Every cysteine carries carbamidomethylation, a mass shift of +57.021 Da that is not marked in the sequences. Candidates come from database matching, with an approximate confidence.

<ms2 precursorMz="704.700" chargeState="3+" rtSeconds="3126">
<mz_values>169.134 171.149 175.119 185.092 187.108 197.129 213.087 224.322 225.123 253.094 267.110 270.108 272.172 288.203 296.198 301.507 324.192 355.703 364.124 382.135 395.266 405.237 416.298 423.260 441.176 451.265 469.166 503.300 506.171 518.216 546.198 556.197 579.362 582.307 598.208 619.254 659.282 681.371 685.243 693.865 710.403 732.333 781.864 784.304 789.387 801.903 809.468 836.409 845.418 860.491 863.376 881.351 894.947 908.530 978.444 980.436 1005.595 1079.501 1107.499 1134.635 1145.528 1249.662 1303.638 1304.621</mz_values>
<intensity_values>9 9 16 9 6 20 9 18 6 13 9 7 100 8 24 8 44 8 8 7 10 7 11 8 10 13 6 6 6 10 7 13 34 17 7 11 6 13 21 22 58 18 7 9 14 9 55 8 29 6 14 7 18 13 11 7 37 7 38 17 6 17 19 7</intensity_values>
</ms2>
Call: [Gln->pyro-Glu]-QLVVSSEHDEPVVMYLRK
Confidence: 0.99
Alternative assignments: n/a
Elemental formula: C94H150N24O29S; Matched intensity: 57%; Cleavages seen: 13 of 17; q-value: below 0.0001; Residues whose order the peaks leave open: Q1-L2, S6-E7, L16-K18
Fragment matches: 187.108 (int(VS)), 197.129 (a2), 225.123 (b2), 253.094 (int(HD)), 267.110 (int(EH)), 296.198 (a3), 324.192 (b3), 355.703 (y5++), 364.124 (int(EHD-H2O)), 382.135 (int(EHD)), 395.266 (a4), 405.237 (y6++), 416.298 (y3), 423.260 (b4), 441.176 (int(SSEH)), 469.166 (int(SEHD)), 503.300 (y8++), 579.362 (y4), 693.865 (y11++), 710.403 (y5), 801.903 (y13++), 809.468 (y6), 836.409 (y14-H2O++), 845.418 (y14++), 894.947 (y15++), 908.530 (y7), 978.444 (b9), 1005.595 (y8), 1079.501 (a10), 1107.499 (b10), 1134.635 (y9), 1249.662 (y10)

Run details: The origin of the sample is Streptomyces peucetius subsp. caesius. Peptides were produced with trypsin as the protease. Acquired on Q Exactive HF with HCD.